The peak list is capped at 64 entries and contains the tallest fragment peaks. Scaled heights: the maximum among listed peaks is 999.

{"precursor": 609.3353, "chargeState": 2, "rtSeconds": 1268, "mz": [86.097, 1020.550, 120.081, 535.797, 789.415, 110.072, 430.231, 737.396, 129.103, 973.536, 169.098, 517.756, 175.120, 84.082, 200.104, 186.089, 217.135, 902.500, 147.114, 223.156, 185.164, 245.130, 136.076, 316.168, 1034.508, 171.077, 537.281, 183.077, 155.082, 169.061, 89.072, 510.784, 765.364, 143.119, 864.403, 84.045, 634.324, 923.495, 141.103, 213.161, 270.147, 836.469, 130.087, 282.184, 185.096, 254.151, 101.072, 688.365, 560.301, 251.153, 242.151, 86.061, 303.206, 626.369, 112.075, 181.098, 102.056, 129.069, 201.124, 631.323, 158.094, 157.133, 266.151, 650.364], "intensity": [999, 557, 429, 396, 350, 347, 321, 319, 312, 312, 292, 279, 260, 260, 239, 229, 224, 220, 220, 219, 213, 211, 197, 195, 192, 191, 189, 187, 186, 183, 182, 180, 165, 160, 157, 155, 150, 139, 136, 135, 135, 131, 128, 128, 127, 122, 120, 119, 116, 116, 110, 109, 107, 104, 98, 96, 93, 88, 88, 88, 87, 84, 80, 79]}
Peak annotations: 86.097 is L/I immonium; 120.081 is F immonium; 535.797 is y9++; 789.415 is y6; 129.103 is y1-H2O; 973.536 is y8; 84.082 is K-NH3 immonium; 217.135 is a2; 902.500 is y7; 147.114 is y1; 245.130 is b2; 316.168 is b3; 84.045 is E-H2O immonium; 130.087 is y1-NH3; 282.184 is PAL internal; 101.072 is Q immonium; 688.365 is y5; 560.301 is y4; 303.206 is y2; 102.056 is E immonium
Peptide candidates: {"FPALTQEQK[Formyl]K": "90%"}
Modifications: formylation on K9
Molecular formula: C55H88N14O17
Share of listed intensity explained: 40%
Cleavages seen: 8 of 9
Species: Homo sapiens
Observed mass: 1216.656 Da
Order not fixed by the main ion series: E7-Q8

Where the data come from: The material is from Homo sapiens. Recorded for this sample: material: kidney biopsy, formalin-fixed paraffin-embedded; clinical group: focal segmental glomerulosclerosis (children). The digest was prepared with trypsin. How were the spectra acquired? On Q Exactive HF, using HCD.